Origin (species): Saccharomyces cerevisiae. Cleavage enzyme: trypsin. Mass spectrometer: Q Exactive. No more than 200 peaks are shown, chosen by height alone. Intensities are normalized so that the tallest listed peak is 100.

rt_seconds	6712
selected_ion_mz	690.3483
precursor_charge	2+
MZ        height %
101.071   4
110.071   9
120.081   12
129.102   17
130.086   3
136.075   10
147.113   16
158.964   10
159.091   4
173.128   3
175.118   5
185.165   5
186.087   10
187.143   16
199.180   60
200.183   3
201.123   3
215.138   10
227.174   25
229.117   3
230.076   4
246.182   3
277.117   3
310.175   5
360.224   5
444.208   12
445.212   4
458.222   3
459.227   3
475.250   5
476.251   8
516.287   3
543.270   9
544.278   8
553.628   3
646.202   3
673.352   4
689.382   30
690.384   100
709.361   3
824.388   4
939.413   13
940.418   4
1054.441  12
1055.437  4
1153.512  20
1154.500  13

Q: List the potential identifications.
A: LIVDN[Deamidated]DNWVYK [99%]

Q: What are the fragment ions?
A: 129.102: y1-H2O; 130.086: y1-NH3; 136.075: immonium Y; 147.113: y1; 159.091: immonium W; 199.180: a2; 200.183: a2 M+1; 227.174: b2; 230.076: DN internal; 310.175: y2; 709.361: y5; 824.388: y6; 939.413: y7; 940.418: y7 M+1; 1054.441: y8; 1055.437: y8 M+1; 1153.512: y9